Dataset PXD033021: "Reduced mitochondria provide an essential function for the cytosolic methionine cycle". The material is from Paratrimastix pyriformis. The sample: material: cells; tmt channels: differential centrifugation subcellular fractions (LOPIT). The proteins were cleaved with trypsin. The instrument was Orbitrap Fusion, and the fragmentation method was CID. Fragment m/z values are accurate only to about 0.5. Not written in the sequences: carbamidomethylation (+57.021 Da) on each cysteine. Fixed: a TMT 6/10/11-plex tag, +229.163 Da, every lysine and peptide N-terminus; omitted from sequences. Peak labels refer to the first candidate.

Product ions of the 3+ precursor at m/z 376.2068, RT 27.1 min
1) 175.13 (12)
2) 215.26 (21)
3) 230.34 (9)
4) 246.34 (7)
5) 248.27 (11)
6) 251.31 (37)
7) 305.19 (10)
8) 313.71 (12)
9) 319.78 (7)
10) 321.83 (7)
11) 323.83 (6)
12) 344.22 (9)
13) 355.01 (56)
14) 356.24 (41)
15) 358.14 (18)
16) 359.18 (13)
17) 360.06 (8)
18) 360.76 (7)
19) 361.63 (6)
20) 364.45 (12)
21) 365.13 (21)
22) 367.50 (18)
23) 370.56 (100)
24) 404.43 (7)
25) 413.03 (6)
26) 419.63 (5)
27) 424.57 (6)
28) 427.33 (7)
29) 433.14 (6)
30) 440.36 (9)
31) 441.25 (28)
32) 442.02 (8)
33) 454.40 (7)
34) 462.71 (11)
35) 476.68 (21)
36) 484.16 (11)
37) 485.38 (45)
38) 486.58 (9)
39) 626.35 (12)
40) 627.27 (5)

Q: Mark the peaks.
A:
175.13 → y(1)
246.34 → y(2)
440.36 → y(4)
626.35 → y(5)
313.71 → y(5)++
251.31 → b(2)++
344.22 → b(3)++
441.25 → b(5)++
476.68 → b(6)++
365.13 → y(3)-H2O
370.56 → precursor-H2O+++
627.27 → y(5) 13C

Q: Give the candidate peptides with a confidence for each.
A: RDWGHAR
Confidence: 90%

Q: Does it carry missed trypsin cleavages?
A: The sequence shows 1: after R1.

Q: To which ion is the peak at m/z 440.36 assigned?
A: m/z 440.36, ion y(4), the last 4 residues (GHAR), charge 1+.